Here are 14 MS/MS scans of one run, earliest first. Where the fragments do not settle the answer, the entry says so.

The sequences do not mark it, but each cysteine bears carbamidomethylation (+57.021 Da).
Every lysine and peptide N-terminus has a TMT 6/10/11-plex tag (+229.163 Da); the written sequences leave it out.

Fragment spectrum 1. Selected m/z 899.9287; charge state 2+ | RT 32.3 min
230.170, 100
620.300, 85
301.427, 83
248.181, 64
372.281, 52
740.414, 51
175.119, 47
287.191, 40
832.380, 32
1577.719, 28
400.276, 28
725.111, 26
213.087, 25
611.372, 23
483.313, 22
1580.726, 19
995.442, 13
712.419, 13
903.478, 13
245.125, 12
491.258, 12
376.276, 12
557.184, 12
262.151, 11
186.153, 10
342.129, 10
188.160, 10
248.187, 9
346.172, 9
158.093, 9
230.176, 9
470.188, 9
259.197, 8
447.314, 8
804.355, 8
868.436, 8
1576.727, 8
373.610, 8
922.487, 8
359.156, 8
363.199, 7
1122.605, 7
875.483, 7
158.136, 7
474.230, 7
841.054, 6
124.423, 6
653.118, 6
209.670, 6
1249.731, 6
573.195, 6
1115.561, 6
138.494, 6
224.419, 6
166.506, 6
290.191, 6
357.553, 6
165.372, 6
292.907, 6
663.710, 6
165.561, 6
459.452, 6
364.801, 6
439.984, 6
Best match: GLM(+15.99)QEYPDEQTSR (confidence 99%)
Share of listed intensity explained: 55%; Bond coverage: 9 of 12; Termini: one end was not made by the enzyme
Assigned peaks: intact tag at 230.170 | y5+ at 620.300 | a2+ at 372.281 | b5-CH4SO+ at 740.414 | y1+ at 175.119 | b1+ at 287.191 | y7+ at 832.380 | b2+ at 400.276 | b4-CH4SO+ at 611.372 | b3-CH4SO+ at 483.313 | y8+ at 995.442 | b6-CH4SO+ at 903.478 | y2-NH3+ at 245.125 | y4+ at 491.258 | y2+ at 262.151 | internal PDE at 342.129 | y3-NH3+ at 346.172 | y1-NH3+ at 158.093 | internal PDEQ at 470.188 | a1+ at 259.197 | internal EQT at 359.156 | y3+ at 363.199 | y4-NH3+ at 474.230 | b8-CH4SO+ at 1115.561

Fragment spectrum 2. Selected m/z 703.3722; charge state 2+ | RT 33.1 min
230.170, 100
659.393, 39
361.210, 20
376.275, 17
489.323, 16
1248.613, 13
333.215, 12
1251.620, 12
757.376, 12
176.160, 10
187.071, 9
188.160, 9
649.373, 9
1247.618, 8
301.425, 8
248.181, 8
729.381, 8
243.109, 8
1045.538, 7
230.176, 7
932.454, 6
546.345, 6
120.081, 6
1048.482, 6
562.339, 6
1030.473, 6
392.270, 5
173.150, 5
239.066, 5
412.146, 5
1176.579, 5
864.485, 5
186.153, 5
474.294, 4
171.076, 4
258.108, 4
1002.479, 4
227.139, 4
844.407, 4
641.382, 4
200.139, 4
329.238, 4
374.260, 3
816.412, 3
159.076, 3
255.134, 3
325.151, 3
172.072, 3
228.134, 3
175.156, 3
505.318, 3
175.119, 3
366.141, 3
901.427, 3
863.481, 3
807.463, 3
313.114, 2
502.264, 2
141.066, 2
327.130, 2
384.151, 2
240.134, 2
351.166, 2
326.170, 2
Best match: MID(-18.01)GESGEK (confidence 75%); MIDGE(-18.01)SGEK (confidence 15%)
Localization is not certain.
Assigned peaks under the best match: intact tag at 230.170 | b1+ at 361.210 | y1+ at 376.275 | a1+ at 333.215 | b5+ at 757.376 | y4+ at 649.373 | a5+ at 729.381 | y8+ at 1045.538 | y7+ at 932.454 | y3+ at 562.339 | b8+ at 1030.473 | b2+ at 474.294 | a8+ at 1002.479 | b6+ at 844.407 | a6+ at 816.412 | y2+ at 505.318 | b7+ at 901.427

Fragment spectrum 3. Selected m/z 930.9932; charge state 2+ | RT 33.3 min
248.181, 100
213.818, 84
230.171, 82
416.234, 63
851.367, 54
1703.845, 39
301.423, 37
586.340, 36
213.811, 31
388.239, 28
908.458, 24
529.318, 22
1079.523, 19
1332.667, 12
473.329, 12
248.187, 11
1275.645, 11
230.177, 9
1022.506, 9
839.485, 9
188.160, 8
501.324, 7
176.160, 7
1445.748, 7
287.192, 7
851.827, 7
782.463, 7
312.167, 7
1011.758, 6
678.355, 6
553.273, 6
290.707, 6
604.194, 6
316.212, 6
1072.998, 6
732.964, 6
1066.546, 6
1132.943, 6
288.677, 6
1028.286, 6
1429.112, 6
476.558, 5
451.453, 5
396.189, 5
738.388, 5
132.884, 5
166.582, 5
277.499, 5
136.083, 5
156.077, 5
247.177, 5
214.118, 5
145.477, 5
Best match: GELGPVGNP(+15.99)GPAGP(+15.99)AGPR (confidence 55%); GELGPVGNP(+15.99)GP(+15.99)AGPAGPR (confidence 15%); another sequence or form (confidence 30%)
Localization is not certain.
Assigned peaks under the best match: intact tag at 230.171 | b2+ at 416.234 | b4+ at 586.340 | a2+ at 388.239 | y10+ at 908.458 | b3+ at 529.318 | y12+ at 1079.523 | y15+ at 1332.667 | y14+ at 1275.645 | y11+ at 1022.506 | b7+ at 839.485 | a3+ at 501.324 | y16+ at 1445.748 | b1+ at 287.192 | b6+ at 782.463 | y3-NH3+ at 312.167 | y6-NH3+ at 553.273 | internal P(+15.99)GPAG at 396.189 | y8+ at 738.388

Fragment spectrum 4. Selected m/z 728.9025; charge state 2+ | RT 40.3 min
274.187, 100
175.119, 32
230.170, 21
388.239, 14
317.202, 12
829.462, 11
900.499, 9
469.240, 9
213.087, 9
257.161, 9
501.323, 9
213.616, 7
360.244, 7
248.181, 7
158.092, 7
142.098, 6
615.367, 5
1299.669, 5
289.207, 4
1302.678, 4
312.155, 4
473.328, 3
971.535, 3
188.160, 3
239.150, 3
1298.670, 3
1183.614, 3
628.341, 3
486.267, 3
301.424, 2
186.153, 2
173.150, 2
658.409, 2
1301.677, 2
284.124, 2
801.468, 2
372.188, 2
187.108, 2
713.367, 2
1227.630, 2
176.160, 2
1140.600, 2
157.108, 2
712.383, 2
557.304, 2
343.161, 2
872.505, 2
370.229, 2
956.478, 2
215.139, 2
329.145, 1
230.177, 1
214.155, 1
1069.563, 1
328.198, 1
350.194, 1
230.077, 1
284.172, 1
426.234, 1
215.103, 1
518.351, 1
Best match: SALNDVAAPDVR (confidence 99%)
Share of listed intensity explained: 83%; Bond coverage: 9 of 11; Termini: one end was not made by the enzyme
Assigned peaks: y2+ at 274.187 | y1+ at 175.119 | intact tag at 230.170 | b2+ at 388.239 | b1+ at 317.202 | b6+ at 829.462 | b7+ at 900.499 | y4-NH3+ at 469.240 | internal PD at 213.087 | y2-NH3+ at 257.161 | b3+ at 501.323 | a2+ at 360.244 | y1-NH3+ at 158.092 | b4+ at 615.367 | a1+ at 289.207 | internal PDV at 312.155 | a3+ at 473.328 | b8+ at 971.535 | b10+ at 1183.614 | y6+ at 628.341 | y4+ at 486.267 | internal APD at 284.124 | a6+ at 801.468 | y3-NH3+ at 372.188 | internal DV-CO at 187.108 | b5-NH3+ at 713.367 | y11+ at 1140.600 | y1-H2O+ at 157.108 | b5-H2O+ at 712.383 | y5+ at 557.304 | internal LND at 343.161 | a7+ at 872.505 | b2-H2O+ at 370.229 | y9+ at 956.478 | internal NDV at 329.145 | y10+ at 1069.563 | internal ND at 230.077 | internal DV at 215.103

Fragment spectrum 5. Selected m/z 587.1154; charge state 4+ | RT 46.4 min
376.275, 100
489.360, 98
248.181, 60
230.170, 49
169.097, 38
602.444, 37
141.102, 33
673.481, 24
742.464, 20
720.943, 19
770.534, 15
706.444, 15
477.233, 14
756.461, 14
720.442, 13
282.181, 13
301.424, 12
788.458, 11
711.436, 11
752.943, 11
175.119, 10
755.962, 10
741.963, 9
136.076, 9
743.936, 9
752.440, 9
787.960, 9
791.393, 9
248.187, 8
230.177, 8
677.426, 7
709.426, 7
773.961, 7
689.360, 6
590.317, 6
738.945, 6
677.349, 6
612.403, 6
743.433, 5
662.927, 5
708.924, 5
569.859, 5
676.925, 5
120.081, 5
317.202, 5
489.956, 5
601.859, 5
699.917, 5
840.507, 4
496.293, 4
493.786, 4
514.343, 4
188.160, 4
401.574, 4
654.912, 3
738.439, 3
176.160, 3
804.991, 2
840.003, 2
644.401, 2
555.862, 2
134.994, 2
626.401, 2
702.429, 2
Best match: KRPQSM(+15.99)LTSAPALLK selected as M+1 (confidence 85%); KRP(+15.99)QSMLTSAPALLK selected as M+1 (confidence 15%)
Localization is not certain.
Share of listed intensity explained: 49%; Bond coverage: 8 of 14
Assigned peaks under the best match: y1+ at 376.275 | y2+ at 489.360 | intact tag at 230.170 | y3+ at 602.444 | y4+ at 673.481 | y5+ at 770.534 | internal PAL at 282.181 | b10++ isotope at 788.458 | b9++ isotope at 752.943 | b9-H2O++ isotope at 743.936 | b9++ at 752.440 | b10++ at 787.960 | b8++ isotope at 709.426 | b9-H2O++ at 743.433 | b8++ at 708.924 | b6++ at 601.859 | b8-H2O++ at 699.917 | b6+++ at 401.574

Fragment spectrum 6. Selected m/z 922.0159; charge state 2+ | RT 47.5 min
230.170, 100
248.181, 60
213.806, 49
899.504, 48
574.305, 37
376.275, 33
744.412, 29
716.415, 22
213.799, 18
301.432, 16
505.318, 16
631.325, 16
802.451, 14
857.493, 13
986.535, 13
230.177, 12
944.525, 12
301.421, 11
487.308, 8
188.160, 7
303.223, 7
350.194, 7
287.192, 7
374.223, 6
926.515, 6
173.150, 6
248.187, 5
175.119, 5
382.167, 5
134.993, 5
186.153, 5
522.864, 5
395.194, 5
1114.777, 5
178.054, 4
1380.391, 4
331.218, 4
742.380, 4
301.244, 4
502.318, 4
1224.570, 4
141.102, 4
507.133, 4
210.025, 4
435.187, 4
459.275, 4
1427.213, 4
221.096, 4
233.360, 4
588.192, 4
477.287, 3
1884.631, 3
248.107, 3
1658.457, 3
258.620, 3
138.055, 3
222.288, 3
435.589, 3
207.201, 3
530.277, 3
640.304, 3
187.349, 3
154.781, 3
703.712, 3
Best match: TQN(+0.98)GLLSPPAEEK (confidence 98%)
Share of listed intensity explained: 54%; Bond coverage: 10 of 12
Assigned peaks: intact tag at 230.170 | y6+ at 899.504 | b3+ at 574.305 | y1+ at 376.275 | b5+ at 744.412 | a5+ at 716.415 | y2+ at 505.318 | b4+ at 631.325 | y5+ at 802.451 | b6+ at 857.493 | y7+ at 986.535 | b7+ at 944.525 | y2-H2O+ at 487.308 | a1+ at 303.223 | b7-H2O+ at 926.515 | internal PPAE at 395.194 | b1+ at 331.218 | b2+ at 459.275

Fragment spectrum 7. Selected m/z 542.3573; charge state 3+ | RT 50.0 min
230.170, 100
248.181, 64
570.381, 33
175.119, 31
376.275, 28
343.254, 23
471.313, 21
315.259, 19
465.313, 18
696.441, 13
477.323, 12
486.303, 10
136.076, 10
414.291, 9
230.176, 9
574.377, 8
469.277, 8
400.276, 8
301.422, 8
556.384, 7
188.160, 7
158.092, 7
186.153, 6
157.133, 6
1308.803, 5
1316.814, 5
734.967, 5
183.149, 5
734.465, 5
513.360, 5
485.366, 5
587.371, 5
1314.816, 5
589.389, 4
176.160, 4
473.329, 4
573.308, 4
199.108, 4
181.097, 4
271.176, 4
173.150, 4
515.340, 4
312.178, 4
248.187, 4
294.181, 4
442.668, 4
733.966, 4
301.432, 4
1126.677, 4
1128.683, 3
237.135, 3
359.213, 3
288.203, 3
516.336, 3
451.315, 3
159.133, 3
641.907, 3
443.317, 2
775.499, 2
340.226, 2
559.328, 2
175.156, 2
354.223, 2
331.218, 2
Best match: IATGKPIPTIR (confidence 99%)
Share of listed intensity explained: 48%; Bond coverage: 7 of 10; Termini: one end was not made by the enzyme
Assigned peaks: intact tag at 230.170 | b7++ at 570.381 | y1+ at 175.119 | b1+ at 343.254 | a1+ at 315.259 | b5++ at 465.313 | y6+ at 696.441 | y4+ at 486.303 | b2+ at 414.291 | y4-NH3+ at 469.277 | y1-NH3+ at 158.092 | internal ATGK at 587.371 | y2-NH3+ at 271.176 | b3+ at 515.340 | y2+ at 288.203 | internal TGK at 516.336 | y10++ at 641.907

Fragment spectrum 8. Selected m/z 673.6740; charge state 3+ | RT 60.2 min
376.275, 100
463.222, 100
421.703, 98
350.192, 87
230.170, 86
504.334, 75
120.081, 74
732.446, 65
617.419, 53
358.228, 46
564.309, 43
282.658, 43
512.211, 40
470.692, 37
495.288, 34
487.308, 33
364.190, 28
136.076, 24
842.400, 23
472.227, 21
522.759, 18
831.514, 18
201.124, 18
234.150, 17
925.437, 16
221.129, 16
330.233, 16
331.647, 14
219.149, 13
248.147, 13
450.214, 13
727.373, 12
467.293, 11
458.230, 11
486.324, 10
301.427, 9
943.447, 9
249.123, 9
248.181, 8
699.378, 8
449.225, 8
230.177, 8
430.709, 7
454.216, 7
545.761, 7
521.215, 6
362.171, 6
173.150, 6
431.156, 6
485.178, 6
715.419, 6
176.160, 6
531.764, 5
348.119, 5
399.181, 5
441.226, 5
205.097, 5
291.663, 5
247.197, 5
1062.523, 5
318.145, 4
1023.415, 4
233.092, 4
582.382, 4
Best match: QHS(+79.97)YDTFVDLQK (confidence 99%)
Share of listed intensity explained: 78%; Bond coverage: 10 of 11
Assigned peaks: y1+ at 376.275 | internal DTFV at 463.222 | b5-H3PO4++ at 421.703 | intact tag at 230.170 | y2+ at 504.334 | Imm-F at 120.081 | y4+ at 732.446 | y3+ at 617.419 | b1+ at 358.228 | b3-H3PO4+ at 564.309 | b3-H3PO4++ at 282.658 | b6-H2O++ at 512.211 | b5++ at 470.692 | b2+ at 495.288 | y2-NH3+ at 487.308 | b4-H3PO4++ at 364.190 | Imm-Y at 136.076 | b5-H3PO4+ at 842.400 | b6-H3PO4++ at 472.227 | y5+ at 831.514 | internal TF-CO at 221.129 | a1+ at 330.233 | b3++ at 331.647 | b2++ at 248.147 | b4-H3PO4+ at 727.373 | a2+ at 467.293 | y2-H2O+ at 486.324 | b6-H3PO4+ at 943.447 | internal TF at 249.123 | b7-H3PO4++ at 545.761 | b6++ at 521.215 | internal FVD at 362.171 | y4-NH3+ at 715.419 | b6-H2O+ at 1023.415

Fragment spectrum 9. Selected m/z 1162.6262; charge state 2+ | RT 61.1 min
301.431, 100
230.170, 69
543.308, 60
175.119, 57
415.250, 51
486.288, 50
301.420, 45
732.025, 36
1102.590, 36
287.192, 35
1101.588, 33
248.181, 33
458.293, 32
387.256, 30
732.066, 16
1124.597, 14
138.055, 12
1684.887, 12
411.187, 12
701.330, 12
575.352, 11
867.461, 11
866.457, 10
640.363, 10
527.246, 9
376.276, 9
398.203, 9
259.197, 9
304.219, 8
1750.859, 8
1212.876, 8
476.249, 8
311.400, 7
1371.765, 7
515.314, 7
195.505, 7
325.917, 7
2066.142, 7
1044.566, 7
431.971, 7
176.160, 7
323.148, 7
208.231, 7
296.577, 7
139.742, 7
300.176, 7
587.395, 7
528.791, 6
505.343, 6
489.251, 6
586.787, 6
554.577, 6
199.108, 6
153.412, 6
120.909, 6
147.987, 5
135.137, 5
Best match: GQAGPPESLGVPTAQETSVLR selected as M+1 (confidence 45%); GQAGPPESLGVPTAQ(+0.98)ETSVLR (confidence 15%); another sequence or form (confidence 40%)
A deamidated peptide is hard to tell from a heavier isotope of the unmodified one.
Assigned peaks under the best match: intact tag at 230.170 | b4+ at 543.308 | y1+ at 175.119 | b2+ at 415.250 | b3+ at 486.288 | y10+ isotope at 1102.590 | b1+ at 287.192 | y10+ at 1101.588 | a3+ at 458.293 | a2+ at 387.256 | internal PPES at 411.187 | y5+ at 575.352 | b7+ isotope at 867.461 | b7+ at 866.457 | b5+ at 640.363 | internal PTAQE at 527.246 | internal PTAQ at 398.203 | a1+ at 259.197 | a4+ at 515.314

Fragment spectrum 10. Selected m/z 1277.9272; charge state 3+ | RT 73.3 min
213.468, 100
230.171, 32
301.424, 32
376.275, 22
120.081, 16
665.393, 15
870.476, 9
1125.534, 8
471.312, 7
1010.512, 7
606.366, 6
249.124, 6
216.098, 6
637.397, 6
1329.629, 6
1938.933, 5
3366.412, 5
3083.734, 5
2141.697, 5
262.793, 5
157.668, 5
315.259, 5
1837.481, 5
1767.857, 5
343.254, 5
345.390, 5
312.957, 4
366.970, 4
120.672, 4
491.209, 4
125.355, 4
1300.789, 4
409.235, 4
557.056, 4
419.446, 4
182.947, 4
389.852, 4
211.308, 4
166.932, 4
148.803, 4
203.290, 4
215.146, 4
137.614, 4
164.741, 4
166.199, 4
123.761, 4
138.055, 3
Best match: IQGHSEEN(+0.98)GFITFSQYSSESDTTADYTTEK (confidence 90%)
Share of listed intensity explained: 34%; Bond coverage: 9 of 29
Assigned peaks: intact tag at 230.171 | y1+ at 376.275 | Imm-F at 120.081 | b4+ at 665.393 | y5+ at 870.476 | b8+ at 1125.534 | b2+ at 471.312 | b7+ at 1010.512 | y3+ at 606.366 | a4+ at 637.397 | b10+ at 1329.629 | a1+ at 315.259 | b1+ at 343.254

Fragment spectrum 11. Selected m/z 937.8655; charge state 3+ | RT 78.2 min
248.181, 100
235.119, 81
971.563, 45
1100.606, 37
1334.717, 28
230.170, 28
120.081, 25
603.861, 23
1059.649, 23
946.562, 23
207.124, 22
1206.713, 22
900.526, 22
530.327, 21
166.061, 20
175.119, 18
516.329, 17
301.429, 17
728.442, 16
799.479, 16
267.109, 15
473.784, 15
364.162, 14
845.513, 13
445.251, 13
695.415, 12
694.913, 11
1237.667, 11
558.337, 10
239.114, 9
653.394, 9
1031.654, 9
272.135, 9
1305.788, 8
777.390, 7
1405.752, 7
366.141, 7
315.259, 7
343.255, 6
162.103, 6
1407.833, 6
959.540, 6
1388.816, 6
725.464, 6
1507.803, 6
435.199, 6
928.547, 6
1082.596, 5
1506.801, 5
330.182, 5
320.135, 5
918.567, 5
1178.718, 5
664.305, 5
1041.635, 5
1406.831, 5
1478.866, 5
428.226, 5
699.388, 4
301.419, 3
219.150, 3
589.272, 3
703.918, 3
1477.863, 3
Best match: IMSKIWVQEGLDMRMVIFR selected as M+1 (confidence 45%); another sequence or form (confidence 55%)
Assigned peaks: intact tag at 230.170 | Imm-F at 120.081 | y1+ at 175.119 | b5++ at 516.329 | y10+ at 1237.667 | b5+ at 1031.654 | a1+ at 315.259 | b1+ at 343.255 | b4+ at 918.567

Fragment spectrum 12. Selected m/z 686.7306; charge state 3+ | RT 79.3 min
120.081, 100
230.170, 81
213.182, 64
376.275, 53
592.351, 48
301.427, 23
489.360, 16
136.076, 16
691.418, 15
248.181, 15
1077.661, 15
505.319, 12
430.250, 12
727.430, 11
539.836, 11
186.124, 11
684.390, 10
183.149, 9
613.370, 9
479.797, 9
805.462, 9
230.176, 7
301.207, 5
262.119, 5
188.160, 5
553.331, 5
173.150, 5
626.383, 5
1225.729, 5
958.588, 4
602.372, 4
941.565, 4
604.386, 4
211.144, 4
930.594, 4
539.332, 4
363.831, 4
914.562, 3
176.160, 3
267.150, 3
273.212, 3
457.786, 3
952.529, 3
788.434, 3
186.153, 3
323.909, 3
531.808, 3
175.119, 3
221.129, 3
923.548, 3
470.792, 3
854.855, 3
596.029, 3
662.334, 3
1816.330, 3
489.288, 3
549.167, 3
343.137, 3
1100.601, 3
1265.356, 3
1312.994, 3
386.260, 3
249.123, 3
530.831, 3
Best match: GRISTLTFFNVSEK selected as M+1 (confidence 85%); another sequence or form (confidence 15%)
Share of listed intensity explained: 54%; Bond coverage: 7 of 13
Assigned peaks: Imm-F at 120.081 | intact tag at 230.170 | y1+ at 376.275 | y3+ at 592.351 | y4+ at 691.418 | y2+ at 505.319 | b5-NH3+ at 727.430 | b7++ at 479.797 | y5+ at 805.462 | internal FN at 262.119 | b8++ at 553.331 | b4-NH3+ at 626.383 | b7+ at 958.588 | b7-NH3+ at 941.565 | a7+ at 930.594 | y6+ at 952.529 | y5-NH3+ at 788.434 | internal TF-CO at 221.129 | b7-H2O++ at 470.792 | internal TF at 249.123

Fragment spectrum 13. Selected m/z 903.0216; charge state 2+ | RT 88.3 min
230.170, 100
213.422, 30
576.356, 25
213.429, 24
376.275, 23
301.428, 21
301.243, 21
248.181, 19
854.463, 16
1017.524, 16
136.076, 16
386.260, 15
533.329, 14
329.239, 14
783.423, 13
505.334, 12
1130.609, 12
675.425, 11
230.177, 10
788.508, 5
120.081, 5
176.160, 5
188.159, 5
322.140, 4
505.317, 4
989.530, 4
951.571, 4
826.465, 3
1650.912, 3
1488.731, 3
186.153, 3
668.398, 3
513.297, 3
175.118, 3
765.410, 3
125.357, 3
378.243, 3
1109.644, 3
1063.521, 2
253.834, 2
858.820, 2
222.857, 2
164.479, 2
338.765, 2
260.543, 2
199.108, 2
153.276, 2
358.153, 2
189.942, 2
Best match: VGFYSAYLVAEK (confidence 99%)
Share of listed intensity explained: 68%; Bond coverage: 11 of 11; Termini: one end was not made by the enzyme
Assigned peaks: intact tag at 230.170 | y3+ at 576.356 | y1+ at 376.275 | a1+ at 301.243 | b6+ at 854.463 | b7+ at 1017.524 | Imm-Y at 136.076 | b2+ at 386.260 | b3+ at 533.329 | b1+ at 329.239 | b5+ at 783.423 | a3+ at 505.334 | b8+ at 1130.609 | y4+ at 675.425 | y5+ at 788.508 | Imm-F at 120.081 | internal YSA at 322.140 | y2+ at 505.317 | a7+ at 989.530 | y6+ at 951.571 | a6+ at 826.465 | b5-H2O+ at 765.410 | y8+ at 1109.644

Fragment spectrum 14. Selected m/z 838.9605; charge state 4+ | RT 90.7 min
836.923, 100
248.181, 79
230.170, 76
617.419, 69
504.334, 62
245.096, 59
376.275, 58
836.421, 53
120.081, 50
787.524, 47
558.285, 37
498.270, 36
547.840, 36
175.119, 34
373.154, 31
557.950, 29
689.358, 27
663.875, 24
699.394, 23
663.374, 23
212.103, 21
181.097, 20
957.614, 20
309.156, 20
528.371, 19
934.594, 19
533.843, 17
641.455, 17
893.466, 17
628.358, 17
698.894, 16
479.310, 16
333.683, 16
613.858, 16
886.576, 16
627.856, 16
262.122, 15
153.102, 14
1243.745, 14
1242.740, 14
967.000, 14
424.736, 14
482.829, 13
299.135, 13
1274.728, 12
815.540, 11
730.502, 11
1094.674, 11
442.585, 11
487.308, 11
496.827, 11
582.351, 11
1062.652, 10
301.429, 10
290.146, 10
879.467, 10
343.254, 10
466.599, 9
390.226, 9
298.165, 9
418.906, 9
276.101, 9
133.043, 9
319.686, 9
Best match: KVEAAHCAACDLFIPM(+15.99)QFGIIQK selected as M+2 (confidence 85%); KVEAAHCAACDLFIP(+15.99)MQFGIIQK selected as M+2 (confidence 15%)
Localization is not certain.
Share of listed intensity explained: 61%; Bond coverage: 15 of 22
Assigned peaks under the best match: b11++ isotope at 836.923 | intact tag at 230.170 | y3+ at 617.419 | y2+ at 504.334 | y1+ at 376.275 | b11++ at 836.421 | Imm-F at 120.081 | y5+ at 787.524 | b11+++ isotope at 558.285 | b6++ at 547.840 | internal PM(+15.99)Q at 373.154 | b11+++ at 557.950 | b8++ isotope at 663.875 | b9++ isotope at 699.394 | b8++ at 663.374 | b5+ at 957.614 | y6+ at 934.594 | b7++ isotope at 628.358 | b9++ at 698.894 | b5++ at 479.310 | b4+ at 886.576 | b7++ at 627.856 | y9-CH4SO+ isotope at 1243.745 | y9-CH4SO+ at 1242.740 | b3+ at 815.540 | y4+ at 730.502 | b6+ at 1094.674 | b8+++ at 442.585 | y2-NH3+ at 487.308 | y7+ at 1062.652 | b7+++ at 418.906 | Imm-C(cam) at 133.043

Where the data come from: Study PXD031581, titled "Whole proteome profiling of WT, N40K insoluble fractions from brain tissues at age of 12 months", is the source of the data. This one is from Mus musculus. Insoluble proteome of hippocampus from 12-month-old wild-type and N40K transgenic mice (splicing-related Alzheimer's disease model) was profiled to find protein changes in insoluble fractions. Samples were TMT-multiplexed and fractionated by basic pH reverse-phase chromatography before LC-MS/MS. The sample: run type: fraction series; material: hippocampus; time: 12 months of age; extract: RIPA-insoluble fraction (8 M urea, 2% SDS); tmt mix: wild type and N40K transgenic; fraction: 32. Cleavage enzyme: trypsin. Precursors were fragmented using HCD; instrument: Q Exactive HF.